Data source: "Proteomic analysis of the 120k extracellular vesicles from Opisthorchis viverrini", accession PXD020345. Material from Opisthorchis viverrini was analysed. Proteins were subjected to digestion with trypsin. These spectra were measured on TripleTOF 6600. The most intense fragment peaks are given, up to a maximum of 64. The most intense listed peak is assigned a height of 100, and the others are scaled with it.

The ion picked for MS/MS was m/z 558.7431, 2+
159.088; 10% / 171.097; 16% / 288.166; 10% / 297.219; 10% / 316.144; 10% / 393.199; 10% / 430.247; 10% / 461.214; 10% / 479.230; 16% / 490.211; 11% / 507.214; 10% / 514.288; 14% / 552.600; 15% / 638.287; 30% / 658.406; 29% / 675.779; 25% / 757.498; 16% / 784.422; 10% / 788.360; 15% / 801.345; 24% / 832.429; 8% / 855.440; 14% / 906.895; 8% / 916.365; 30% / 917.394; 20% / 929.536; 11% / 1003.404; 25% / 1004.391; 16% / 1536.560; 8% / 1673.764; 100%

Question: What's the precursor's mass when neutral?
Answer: The value is 1115.472 Da, the product of (m/z − 1.00728) and 2.

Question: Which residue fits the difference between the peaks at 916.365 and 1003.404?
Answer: Gap of 87.039 observed, consistent with residue mass 87.032 for serine (S).

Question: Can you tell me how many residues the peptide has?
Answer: 9 residues long.

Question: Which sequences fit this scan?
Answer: LSDYMNSMR
Match confidence: secure, 99%

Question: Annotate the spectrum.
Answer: 393.199: y3, 638.287: y5, 801.345: y6, 916.365: y7, 1003.404: y8, 316.144: b3, 490.211: y4-NH3, 461.214: b4-H2O

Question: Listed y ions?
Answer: y3, y5, y6, y7 and y8.

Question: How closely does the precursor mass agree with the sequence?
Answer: The expected m/z is 558.7443, making the error -2.1 ppm.

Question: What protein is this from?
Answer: Malate/L-lactate dehydrogenase (T265_05977, A0A074ZM51), residues 156 to 164; the same sequence is also encoded elsewhere (other genes: 1).

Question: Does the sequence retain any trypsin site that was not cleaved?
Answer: No missed sites.